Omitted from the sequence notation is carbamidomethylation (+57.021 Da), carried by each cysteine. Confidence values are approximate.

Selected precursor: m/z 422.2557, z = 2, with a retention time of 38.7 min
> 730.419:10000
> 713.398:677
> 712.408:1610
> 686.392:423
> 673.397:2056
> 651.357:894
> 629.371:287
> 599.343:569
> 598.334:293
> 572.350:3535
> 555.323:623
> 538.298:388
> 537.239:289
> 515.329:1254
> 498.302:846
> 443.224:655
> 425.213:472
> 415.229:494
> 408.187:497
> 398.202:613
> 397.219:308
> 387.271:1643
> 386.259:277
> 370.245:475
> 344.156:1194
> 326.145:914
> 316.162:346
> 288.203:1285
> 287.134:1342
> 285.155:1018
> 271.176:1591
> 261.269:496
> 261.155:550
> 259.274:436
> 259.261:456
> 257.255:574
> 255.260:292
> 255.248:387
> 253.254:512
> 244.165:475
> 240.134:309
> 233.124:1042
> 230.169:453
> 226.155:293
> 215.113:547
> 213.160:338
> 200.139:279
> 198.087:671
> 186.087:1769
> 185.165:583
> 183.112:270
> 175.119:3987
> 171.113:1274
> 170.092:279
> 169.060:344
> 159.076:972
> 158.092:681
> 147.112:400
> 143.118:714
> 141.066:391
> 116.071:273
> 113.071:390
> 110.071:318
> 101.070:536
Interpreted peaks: imm(Q) at 101.07; internal GT-18 at 141.07; a_2 at 143.12; y_1-17 at 158.09; internal GT at 159.08; b_2 at 171.11; y_1 at 175.12; internal VI-28 at 185.17; internal GQ at 186.09; internal VI at 213.16; a_3 at 244.17; y_2-17 at 271.18; internal GQV at 285.16; internal TGQ at 287.13; y_2 at 288.20; internal GTGQ at 344.16; y_3-17 at 370.25; y_3 at 387.27; y_4-17 at 498.30; y_4 at 515.33; b_6-18 at 538.30; y_5-17 at 555.32; y_5 at 572.35; y_6 at 673.40; y_7-18 at 712.41; y_7-17 at 713.40; y_7 at 730.42
Call: IGTGQVIR [99%]
Formula: C36H66N12O11 | Bonds covered: 7 of 7 | Source protein: peptidylprolyl isomerase (MGAL_10B090571, A0A8B6EBJ6) | Organism: Mytilus galloprovincialis | Neutral mass: 842.497 Da | Residues the ladder does not order: none

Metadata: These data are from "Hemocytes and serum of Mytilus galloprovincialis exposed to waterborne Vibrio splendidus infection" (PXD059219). organism=Mytilus galloprovincialis. Digested with trypsin. Recorded on LTQ Orbitrap Elite.